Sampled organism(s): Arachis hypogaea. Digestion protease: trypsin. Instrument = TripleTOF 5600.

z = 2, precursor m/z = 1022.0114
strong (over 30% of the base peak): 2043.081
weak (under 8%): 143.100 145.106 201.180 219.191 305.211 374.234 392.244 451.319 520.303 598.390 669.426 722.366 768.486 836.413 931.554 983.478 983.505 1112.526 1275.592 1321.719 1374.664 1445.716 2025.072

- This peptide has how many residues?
  It contains 12 residues.

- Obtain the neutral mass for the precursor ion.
  In daltons, 2042.008, from (m/z − 1.00728) × 2.

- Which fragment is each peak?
  451.32 y1 +K[+304.2054], 598.39 y2 +F, 669.43 y3 +A, 768.49 y4 +V, 931.55 y5 +Y, 1321.72 y8 +NFE, 392.24 b1 +[+304.2054]-S, 520.30 b2 +Q, 722.37 b4 +SD, 836.41 b5 +N, 983.48 b6 +F, 1112.53 b7 +E, 1275.59 b8 +Y, 1374.66 b9 +V, 1445.72 b10 +A, 2043.08 precursor

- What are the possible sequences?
  [+304.2054]-SQSDNFEYVAFK[+304.2054] 99%

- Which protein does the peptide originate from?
  Arachin Ahy-2 (Q647H3), residues 466 to 477 (other genes whose proteins hold it: 5).